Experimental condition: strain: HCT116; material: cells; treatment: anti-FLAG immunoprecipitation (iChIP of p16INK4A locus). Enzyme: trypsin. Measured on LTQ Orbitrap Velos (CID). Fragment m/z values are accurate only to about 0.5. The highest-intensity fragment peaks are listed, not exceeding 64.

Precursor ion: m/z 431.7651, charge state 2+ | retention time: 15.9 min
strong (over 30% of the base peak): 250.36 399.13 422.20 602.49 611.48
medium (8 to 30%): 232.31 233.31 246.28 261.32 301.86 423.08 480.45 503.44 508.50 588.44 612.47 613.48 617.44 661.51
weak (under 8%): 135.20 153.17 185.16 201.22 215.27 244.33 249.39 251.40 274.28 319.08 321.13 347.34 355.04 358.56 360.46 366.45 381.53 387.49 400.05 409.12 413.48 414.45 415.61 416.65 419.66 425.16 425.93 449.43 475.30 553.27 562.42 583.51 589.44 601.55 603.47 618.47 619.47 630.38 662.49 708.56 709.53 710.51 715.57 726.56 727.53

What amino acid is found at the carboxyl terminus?
Lysine, K.

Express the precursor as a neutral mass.
861.516 Da, calculated as (m/z − 1.00728) × 2.

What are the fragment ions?
y1-H2O+ at 135.20; y1+ at 153.17; a2+ at 233.31; b2+ at 261.32; y5++ at 301.86; b3+ at 360.46; y3+ at 366.45; y4+ at 503.44; y5+ at 602.49; y5+ 13C at 603.47; b5+ at 611.48; b5+ 13C at 612.47; y6+ at 715.57

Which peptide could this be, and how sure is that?
1) FLVHNVK[+6.0201] | 98%

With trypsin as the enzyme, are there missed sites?
No missed sites.

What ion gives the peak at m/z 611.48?
m/z 611.48 is assigned as b5+, that is, the first 5 residues (FLVHN), charge 1+.